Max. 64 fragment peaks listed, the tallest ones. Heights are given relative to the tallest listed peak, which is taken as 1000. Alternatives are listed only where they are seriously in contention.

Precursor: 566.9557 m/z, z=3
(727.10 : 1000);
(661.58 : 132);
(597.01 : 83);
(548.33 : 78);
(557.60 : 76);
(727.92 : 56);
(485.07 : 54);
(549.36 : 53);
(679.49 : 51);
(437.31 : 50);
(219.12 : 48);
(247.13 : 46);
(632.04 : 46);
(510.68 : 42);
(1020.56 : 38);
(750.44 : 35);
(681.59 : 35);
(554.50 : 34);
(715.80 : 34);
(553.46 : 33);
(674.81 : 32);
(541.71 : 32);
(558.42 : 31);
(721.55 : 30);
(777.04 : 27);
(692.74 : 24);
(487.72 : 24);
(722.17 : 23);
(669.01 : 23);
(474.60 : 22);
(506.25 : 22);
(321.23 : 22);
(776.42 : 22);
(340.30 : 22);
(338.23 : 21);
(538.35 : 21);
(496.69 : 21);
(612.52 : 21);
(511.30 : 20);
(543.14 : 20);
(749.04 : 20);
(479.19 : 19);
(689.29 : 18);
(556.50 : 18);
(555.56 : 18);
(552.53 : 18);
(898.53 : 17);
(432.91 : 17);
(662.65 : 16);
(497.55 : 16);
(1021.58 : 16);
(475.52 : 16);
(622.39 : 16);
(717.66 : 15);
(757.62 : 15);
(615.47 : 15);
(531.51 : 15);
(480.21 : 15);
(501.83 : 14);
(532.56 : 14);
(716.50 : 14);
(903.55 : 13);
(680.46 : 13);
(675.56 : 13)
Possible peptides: unassigned

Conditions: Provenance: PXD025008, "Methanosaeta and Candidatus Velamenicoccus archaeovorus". Recorded for this sample: run type: fraction series; organism: Methanosaeta and Candidatus Velamenicoccus archaeovorus (enrichment culture); material: cells; medium: methanogenic medium with limonene as carbon source; fraction: gel slice 10. Digested with trypsin. Acquisition details: instrument LTQ Orbitrap Velos, fragmentation CID. Fragments were measured at unit resolution, so match them within 0.5 m/z.